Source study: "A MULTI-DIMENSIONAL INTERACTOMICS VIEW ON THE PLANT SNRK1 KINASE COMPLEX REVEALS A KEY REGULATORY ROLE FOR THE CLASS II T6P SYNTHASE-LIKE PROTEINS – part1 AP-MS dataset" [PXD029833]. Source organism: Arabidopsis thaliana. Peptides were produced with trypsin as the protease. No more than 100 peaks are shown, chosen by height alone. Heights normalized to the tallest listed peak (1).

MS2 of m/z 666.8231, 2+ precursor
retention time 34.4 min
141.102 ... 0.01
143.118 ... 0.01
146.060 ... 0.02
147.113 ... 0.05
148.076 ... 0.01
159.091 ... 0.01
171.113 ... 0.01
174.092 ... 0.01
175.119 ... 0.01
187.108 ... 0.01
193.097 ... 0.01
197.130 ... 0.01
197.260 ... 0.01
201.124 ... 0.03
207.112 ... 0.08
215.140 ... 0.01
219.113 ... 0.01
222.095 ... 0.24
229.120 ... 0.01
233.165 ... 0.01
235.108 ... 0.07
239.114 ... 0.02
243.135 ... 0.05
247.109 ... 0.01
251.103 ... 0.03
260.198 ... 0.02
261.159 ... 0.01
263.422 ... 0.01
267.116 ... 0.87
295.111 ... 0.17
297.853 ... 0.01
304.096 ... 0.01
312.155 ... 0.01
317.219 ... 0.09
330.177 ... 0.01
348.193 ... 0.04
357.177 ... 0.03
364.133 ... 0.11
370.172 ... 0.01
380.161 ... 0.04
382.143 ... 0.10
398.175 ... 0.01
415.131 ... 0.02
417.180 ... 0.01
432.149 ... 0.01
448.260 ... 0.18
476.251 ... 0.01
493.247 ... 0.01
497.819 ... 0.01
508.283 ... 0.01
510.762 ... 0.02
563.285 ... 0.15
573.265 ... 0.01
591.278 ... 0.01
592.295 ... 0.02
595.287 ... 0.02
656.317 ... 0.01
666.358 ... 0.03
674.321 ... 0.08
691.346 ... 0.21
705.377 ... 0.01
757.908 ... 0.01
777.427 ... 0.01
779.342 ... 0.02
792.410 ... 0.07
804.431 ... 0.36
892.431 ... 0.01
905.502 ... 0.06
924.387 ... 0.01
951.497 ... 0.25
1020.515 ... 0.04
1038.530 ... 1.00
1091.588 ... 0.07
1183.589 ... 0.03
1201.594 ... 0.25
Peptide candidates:
#1 MYSFLQDMGLK 99%
Theoretical neutral mass: 1331.6254 Da
Explained intensity: 82%
Taxon: Bos taurus
Peptide ends: one end was not made by the enzyme
Order not shown by the fragments: none
Labelled peaks: 143.118 (internal-GL-CO) | 147.113 (y1+) | 171.113 (internal-GL) | 207.112 (internal-SF-CO) | 233.165 (internal-FL-CO) | 235.108 (internal-SF) | 251.103 (internal-YS) | 260.198 (y2+) | 261.159 (internal-FL) | 267.116 (a2+) | 295.111 (b2+) | 304.096 (internal-DMG) | 317.219 (y3+) | 348.193 (internal-SFL) | 357.177 (internal-LQD) | 364.133 (b3-H2O+) | 380.161 (internal-YSF-H2O) | 382.143 (b3+) | 398.175 (internal-YSF) | 417.180 (internal-DMGL) | 448.260 (y4+) | 476.251 (y8++) | 510.762 (y9-H2O++) | 563.285 (y5+) | 592.295 (y10-H2O++) | 674.321 (y6-NH3+) | 691.346 (y6+) | 804.431 (y7+) | 951.497 (y8+) | 1020.515 (y9-H2O+) | 1038.530 (y9+) | 1183.589 (y10-H2O+) | 1201.594 (y10+)